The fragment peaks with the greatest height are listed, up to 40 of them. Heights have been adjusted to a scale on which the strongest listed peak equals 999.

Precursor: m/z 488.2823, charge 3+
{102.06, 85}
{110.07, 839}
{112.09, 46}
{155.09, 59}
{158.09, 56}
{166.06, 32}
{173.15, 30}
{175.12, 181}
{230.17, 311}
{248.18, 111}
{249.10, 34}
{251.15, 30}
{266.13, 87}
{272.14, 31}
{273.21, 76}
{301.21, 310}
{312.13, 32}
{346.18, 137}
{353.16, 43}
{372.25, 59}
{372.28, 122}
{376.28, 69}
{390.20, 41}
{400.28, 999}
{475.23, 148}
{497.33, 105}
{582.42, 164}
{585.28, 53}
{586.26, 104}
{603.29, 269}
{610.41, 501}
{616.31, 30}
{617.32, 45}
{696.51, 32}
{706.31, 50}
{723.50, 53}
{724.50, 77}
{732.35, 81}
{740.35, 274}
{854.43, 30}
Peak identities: 175.12 y1 +R | 346.18 y3 +GN | 475.23 y4 +E | 603.29 y5 +Q | 740.35 y6 +H | 301.21 b1 +[TMT6plex]-A | 400.28 b2 +V | 497.33 b3 +P | 610.41 b4 +L | 723.50 b5 +I | 158.09 y1-NH3 | 272.14 y2-NH3 | 585.28 y5-H2O | 586.26 y5-NH3 | 273.21 a1 | 372.28 a2 | 582.42 a4 | 251.15 int IH | 266.13 int HQ | 102.06 imm E | 110.07 imm H | 112.09 imm R-NH3 | 230.17 cleaved tag
Candidate: [TMT6plex]-AVPLIHQEGNR (confidence 99%)
Mods: a TMT 6/10/11-plex tag on the N-terminus
Molecular formula: C61[13C]4H108N19[15N]O18
Theoretical neutral mass: 1461.8255 Da
Precursor error: -0.3 ppm
Intensity explained: 85%
Protein match: AH receptor-interacting protein (AIP, O00170)
Location: 178-188
Taxon: Homo sapiens
Neutral mass: 1461.825 Da

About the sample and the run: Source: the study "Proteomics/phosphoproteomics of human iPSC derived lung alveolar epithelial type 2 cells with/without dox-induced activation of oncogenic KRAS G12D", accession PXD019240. Sample organism: Homo sapiens. Conditions of this sample: strain: iPSC line with NKX2-1 GFP and SFTPC tdTomato reporters; material: iPSC-derived alveolar epithelial type 2 cells; genotype: doxycycline-inducible KRAS G12D in AAVS1; extract: whole proteome; tmt mix: doxycycline vs vehicle. The proteins had been digested by trypsin. The data come from Q Exactive HF-X. The software merged each recognised isotope cluster into one peak at charge 1.